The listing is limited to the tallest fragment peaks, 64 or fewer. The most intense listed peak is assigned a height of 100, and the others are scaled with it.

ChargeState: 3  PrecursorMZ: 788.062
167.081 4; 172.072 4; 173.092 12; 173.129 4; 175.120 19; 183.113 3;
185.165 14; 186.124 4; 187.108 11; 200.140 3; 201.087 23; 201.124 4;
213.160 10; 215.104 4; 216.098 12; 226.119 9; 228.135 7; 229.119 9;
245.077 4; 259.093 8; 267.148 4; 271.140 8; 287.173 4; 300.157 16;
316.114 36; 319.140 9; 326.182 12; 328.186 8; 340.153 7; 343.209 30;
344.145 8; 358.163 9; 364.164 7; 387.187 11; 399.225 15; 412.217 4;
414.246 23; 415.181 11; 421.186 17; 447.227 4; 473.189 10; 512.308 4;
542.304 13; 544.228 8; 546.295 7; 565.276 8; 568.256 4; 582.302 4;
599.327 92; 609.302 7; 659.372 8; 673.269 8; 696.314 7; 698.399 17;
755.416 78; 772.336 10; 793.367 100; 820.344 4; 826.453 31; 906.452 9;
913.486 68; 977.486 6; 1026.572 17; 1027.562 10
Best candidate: AEDVEEVFFGNVLSAGVGQAPAR
Confidence: near certain, 99%
Mods: none
Molecular formula: C104H160N28O35
Calculated mass: 2361.1601 Da
Matched intensity: 71%
Backbone bonds with an ion: 16 of 22
Taxon: Sordaria macrospora
Assignments: 599.327 y6, 755.416 y8, 913.486 y10, 316.114 b3, 826.453 y9, 343.209 y3, 201.087 b2, 414.246 y4, 175.120 y1, 698.399 y7, 1026.572 y11, 185.165 int VL-CO, 542.304 y5, 173.092 a2, 216.098 int SAG, 326.182 y3-NH3, 387.187 a4, 187.108 int DV-CO, 415.181 b4, 213.160 int VL, 473.189 int EDVE, 772.336 b7, 358.163 int VEE, 319.140 int FGN, 229.119 int VE, 271.140 int GNV, 259.093 int EE, 673.269 b6, 344.145 int EDV, 544.228 b5, 340.153 int VEE-H2O, 228.135 int AGV, 173.129 int LS-CO, 245.077 int ED, 201.124 int LS, 215.104 int DV, 172.072 int GN, 582.302 y6-NH3, 183.113 int LS-H2O

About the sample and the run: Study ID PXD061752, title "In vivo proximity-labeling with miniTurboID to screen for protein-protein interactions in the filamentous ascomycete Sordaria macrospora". Organism: Sordaria macrospora. Sample details: material: mycelium, biotin affinity-enriched proteins; medium: Biomalt maize medium. Peptides were produced with trypsin as the protease. The mass spectrometer was Q Exactive HF. Processing: isotope clusters collapsed and converted to charge 1; other peaks left as measured.